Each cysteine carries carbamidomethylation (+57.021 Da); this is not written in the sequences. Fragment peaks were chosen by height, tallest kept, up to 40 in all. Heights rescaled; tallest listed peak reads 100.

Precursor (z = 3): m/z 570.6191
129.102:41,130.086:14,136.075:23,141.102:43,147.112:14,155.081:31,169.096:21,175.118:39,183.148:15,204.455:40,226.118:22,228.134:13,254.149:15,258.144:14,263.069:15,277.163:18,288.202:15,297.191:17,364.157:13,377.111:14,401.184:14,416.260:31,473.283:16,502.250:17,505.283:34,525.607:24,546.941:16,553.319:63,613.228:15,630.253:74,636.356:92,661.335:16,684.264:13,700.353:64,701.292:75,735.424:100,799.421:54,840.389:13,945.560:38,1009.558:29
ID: APGVM[Oxidation]DNPLVM[Oxidation]HQLR (very strong)
Elemental formula: C72H120N22O22S2
Monoisotopic mass: 1708.8389 Da
Matched intensity: 77%
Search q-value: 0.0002
From protein: Myosin-6 (Myh6, Q02566)
Protein positions: 682-696
Stretches of unproven order: V4-N7, P8-L9
Fragment annotation: 141.102: a2, 155.081: internal PG, 169.096: b2, 175.118: y1, 226.118: b3, 254.149: internal PGV, 263.069: internal M[Oxidation]D, 277.163: y4++, 288.202: y2, 377.111: internal M[Oxidation]DN, 401.184: internal PGVM[Oxidation], 416.260: y3, 473.283: y8-CH4SO++, 505.283: y8++, 546.941: y14+++, 553.319: y4, 630.253: internal PGVM[Oxidation]DN, 636.356: y5-CH4SO, 684.264: b7-NH3, 700.353: y5, 701.292: b7, 735.424: y6-CH4SO, 799.421: y6, 945.560: y8-CH4SO, 1009.558: y8

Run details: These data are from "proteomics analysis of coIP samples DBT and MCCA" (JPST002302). Sample origin: Mus musculus. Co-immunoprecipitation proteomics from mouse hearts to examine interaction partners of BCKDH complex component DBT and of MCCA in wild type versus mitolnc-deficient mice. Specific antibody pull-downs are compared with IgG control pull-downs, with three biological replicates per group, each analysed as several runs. The sample: genotype: wild type; treatment: anti-MCCA antibody pull-down. The protein sample was treated with trypsin for digestion. The fragmentation method was HCD, and the measurements were made on Q Exactive.